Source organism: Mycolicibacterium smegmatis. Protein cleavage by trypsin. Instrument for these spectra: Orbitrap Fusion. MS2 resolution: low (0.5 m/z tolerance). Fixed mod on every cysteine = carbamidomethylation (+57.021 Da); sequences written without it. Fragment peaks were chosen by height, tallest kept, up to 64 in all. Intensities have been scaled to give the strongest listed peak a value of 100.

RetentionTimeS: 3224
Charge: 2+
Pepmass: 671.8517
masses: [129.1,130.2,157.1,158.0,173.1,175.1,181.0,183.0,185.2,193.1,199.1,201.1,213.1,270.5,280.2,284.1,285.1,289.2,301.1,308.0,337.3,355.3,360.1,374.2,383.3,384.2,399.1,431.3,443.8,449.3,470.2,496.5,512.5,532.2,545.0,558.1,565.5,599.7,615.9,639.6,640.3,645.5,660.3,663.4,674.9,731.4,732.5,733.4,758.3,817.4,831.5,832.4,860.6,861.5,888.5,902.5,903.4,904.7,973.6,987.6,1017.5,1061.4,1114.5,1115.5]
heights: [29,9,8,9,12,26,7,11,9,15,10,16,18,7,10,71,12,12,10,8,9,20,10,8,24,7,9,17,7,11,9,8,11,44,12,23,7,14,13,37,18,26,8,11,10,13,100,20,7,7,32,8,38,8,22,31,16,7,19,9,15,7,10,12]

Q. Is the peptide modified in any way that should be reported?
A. No, none.

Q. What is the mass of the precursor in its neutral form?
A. By the relation M = (m/z − 1.00728) × 2, M is 1341.689 Da.

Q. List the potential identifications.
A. LDPDAVSLTAAGGR
Chance of being right: 0.99

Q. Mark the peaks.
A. [(175.1, "y1"), (289.2, "y3"), (360.1, "y4"), (431.3, "y5"), (532.2, "y6"), (732.5, "y8"), (831.5, "y9"), (902.5, "y10"), (1017.5, "y11"), (1114.5, "y12"), (558.1, "y12(2+)"), (157.1, "y1-H2O"), (201.1, "a2"), (733.4, "y8 13C"), (832.4, "y9 13C"), (903.4, "y10 13C")]

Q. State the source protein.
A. Non-ribosomal peptide synthetase (mps1, Q3L892), residues 2915 to 2928; it is shared, with other genes numbering 1.